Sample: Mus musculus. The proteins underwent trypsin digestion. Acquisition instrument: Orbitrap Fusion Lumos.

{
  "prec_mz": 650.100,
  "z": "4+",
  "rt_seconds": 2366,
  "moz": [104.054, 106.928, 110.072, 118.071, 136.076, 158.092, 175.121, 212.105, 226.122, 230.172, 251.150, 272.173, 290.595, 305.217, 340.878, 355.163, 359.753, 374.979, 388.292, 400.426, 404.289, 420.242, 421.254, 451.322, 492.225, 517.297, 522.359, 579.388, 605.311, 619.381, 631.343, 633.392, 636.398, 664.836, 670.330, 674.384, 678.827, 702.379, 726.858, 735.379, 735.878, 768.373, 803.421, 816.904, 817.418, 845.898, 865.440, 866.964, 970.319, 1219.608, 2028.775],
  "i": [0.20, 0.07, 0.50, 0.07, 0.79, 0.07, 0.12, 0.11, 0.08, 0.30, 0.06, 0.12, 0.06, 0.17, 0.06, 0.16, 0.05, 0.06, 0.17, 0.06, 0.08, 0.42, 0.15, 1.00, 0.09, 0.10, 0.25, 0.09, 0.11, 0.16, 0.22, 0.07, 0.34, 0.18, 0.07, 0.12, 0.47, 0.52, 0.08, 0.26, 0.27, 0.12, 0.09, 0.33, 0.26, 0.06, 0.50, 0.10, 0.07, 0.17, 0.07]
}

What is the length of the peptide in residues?
Peptide length = 17 residues.

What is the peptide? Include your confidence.
[TMTpro]-DPNAYPQEHLYVMVNAK[TMTpro], very strong

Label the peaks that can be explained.
104.054	imm M
110.072	imm H
136.076	imm Y
212.105	internal PN
226.122	internal PQ
251.150	internal HL
305.217	tag ion
355.163	internal PQE
420.242	b1
451.322	y1
492.225	internal PQEH
517.297	b2
522.359	y2
605.311	internal PQEHL
619.381	y3-NH3
631.343	b3
636.398	y3
674.384	a4
678.827	b9++
702.379	b4
726.858	b10-NH3++
735.379	b10++
735.878	b10++ iso1
768.373	internal PQEHLY
816.904	b11++
865.440	b5
866.964	y12++
1219.608	b8

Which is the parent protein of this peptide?
Methylosome subunit pICln (Clns1a, Q61189), residues 69 to 85; number of other genes with the same peptide: 1.

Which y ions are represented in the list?
y1, y2, y3 and y12.